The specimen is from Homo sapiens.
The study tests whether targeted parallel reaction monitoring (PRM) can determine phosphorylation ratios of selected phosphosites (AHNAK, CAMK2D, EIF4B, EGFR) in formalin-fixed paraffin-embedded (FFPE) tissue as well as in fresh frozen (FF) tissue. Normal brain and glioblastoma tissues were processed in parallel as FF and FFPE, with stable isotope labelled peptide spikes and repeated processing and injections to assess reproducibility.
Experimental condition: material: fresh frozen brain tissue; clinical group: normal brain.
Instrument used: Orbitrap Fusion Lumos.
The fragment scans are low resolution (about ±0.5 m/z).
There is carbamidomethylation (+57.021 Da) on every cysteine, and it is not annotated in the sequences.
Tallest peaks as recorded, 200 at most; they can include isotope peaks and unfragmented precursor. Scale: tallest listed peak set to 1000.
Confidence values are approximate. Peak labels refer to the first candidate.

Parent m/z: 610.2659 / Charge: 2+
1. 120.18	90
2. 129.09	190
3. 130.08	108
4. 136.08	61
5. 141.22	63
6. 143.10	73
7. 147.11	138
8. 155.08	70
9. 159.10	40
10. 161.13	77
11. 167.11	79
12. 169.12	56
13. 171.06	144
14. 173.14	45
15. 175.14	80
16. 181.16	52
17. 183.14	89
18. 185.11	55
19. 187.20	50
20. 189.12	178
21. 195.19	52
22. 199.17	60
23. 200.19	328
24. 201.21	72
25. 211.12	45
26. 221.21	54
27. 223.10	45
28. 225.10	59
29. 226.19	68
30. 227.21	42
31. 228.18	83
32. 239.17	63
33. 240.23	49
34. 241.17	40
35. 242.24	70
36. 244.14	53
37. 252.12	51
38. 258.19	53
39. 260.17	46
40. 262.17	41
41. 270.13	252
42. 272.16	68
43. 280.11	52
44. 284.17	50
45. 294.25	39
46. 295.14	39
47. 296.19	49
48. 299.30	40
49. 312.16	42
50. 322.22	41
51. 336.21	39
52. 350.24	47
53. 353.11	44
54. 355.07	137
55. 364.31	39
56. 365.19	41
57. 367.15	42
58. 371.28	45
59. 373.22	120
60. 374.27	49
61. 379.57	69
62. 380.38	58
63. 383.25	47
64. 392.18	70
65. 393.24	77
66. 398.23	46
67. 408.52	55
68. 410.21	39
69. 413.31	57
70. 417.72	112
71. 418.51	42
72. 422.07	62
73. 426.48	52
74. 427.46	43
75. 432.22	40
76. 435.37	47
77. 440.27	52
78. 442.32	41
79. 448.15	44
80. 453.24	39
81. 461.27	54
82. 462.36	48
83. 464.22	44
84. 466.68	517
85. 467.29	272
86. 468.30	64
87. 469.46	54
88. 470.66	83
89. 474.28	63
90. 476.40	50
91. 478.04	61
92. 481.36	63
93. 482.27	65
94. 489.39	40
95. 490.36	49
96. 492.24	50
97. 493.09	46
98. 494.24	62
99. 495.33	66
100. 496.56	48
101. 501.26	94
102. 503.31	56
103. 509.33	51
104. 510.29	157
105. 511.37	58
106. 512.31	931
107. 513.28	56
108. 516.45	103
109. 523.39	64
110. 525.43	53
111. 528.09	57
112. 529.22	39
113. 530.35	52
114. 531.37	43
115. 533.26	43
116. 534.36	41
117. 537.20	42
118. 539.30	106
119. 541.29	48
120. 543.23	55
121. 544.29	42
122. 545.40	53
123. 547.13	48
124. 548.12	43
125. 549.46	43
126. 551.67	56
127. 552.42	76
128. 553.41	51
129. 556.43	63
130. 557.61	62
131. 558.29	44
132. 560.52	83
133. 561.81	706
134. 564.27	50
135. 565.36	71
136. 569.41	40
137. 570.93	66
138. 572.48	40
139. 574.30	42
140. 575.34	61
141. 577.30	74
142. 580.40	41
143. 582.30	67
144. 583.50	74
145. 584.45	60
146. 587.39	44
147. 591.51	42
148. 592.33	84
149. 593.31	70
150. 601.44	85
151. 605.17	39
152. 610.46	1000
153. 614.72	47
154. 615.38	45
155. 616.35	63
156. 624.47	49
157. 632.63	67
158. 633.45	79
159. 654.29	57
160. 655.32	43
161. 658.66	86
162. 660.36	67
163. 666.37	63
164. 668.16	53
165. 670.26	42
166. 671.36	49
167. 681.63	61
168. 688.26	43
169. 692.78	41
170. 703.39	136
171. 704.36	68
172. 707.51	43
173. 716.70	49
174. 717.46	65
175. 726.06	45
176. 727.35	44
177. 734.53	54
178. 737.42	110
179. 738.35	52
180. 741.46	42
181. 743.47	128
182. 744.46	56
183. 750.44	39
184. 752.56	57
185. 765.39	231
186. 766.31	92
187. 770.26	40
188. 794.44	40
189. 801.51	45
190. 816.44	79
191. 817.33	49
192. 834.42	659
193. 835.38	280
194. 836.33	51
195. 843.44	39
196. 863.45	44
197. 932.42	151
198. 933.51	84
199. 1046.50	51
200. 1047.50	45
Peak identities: 120.18 F immonium, 129.09 y1-H2O, 147.11 y1, 161.13 a2, 171.06 b2-H2O, 189.12 b2, 200.19 y2-H2O, 260.17 a3, 270.13 b3-H2O, 392.18 y4, 466.68 y8++, 516.45 y9++, 539.30 y5, 601.44 precursor-H2O++, 654.29 y6, 737.42 y7-H3PO4, 738.35 y7-H3PO4 13C, 834.42 y8-H3PO4, 835.38 y7, 836.33 y7 13C, 932.42 y8
Candidate: STVPT(ph)DFSSAK, probability 60%; STVPTDFSS(ph)AK, probability 20%; STVPTDFS(ph)SAK, probability 15%
The site of the modification is ambiguous.
Taxon: Homo sapiens
Neutral mass: 1218.517 Da